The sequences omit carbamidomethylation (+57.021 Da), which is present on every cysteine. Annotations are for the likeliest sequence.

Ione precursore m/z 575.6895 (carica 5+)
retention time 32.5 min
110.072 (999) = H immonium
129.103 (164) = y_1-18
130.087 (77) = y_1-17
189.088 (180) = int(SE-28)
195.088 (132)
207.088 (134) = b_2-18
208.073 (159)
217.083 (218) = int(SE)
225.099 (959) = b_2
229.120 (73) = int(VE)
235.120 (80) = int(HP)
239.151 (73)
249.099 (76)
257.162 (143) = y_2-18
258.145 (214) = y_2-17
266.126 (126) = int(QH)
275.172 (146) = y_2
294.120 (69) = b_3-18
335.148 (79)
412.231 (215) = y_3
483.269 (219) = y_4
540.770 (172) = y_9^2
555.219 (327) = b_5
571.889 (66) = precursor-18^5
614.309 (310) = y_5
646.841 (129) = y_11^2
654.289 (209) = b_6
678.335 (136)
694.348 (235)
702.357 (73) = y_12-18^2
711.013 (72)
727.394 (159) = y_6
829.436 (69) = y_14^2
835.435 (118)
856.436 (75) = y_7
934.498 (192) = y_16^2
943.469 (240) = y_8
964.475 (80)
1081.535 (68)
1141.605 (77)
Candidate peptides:
- SHSENVSQHPLHVEVLHSEIMAHQK selected as M+1, probable
Intensity explained: 82% | Protein match: E3 ubiquitin-protein ligase UBR1 (UBR1, Q8IWV7) | Position in protein: 288-312 | Protein's organism: Homo sapiens | Observed mass: 2873.411 Da (M+1 peak) | Order not fixed by the main ion series: S1-H2, S3-N5, S7-H9, P10-L11, H12-E14, V15-L16, Q24-K25

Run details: Species sampled: Homo sapiens. Proteins were cut into peptides with trypsin. Which fragmentation method? HCD.